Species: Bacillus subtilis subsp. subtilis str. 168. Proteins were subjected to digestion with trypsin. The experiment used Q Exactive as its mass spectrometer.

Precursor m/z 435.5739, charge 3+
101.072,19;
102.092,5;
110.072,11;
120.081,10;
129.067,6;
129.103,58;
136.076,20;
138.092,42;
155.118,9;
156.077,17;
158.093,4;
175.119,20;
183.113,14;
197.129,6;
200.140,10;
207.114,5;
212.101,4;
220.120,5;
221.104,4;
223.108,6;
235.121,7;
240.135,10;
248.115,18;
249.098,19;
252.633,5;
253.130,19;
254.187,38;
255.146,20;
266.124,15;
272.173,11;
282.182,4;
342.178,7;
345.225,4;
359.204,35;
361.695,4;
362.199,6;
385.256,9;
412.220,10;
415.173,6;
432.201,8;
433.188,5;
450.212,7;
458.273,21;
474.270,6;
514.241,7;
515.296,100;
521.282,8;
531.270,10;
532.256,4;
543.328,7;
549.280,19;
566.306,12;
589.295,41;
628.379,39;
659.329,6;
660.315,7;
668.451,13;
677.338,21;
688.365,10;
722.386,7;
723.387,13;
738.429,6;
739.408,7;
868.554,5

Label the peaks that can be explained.
175.119 [y(1)], 272.173 [y(2)], 359.204 [y(3)], 458.273 [y(4)], 515.296 [y(5)], 628.379 [y(6)], 266.124 [b(2)], 450.212 [b(4)], 549.280 [b(5)], 677.338 [b(6)], 158.093 [y(1)-17], 255.146 [y(2)-17], 342.178 [y(3)-17], 738.429 [y(7)-18], 739.408 [y(7)-17], 248.115 [b(2)-18], 249.098 [b(2)-17], 432.201 [b(4)-18], 433.188 [b(4)-17], 531.270 [b(5)-18], 532.256 [b(5)-17], 659.329 [b(6)-18], 660.315 [b(6)-17], 101.072 [a(1)], 521.282 [a(5)], 235.121 [int HP], 412.220 [int PSVQ], 110.072 [immonium H]

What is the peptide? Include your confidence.
1) QHPSVQLGVSPR, probability 0.99

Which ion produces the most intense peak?
m/z 515.296 is assigned as y(5), that is, the last 5 residues (GVSPR), charge 1+.

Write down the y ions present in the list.
y1, y2, y3, y4, y5 and y6.

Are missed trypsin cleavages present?
None present.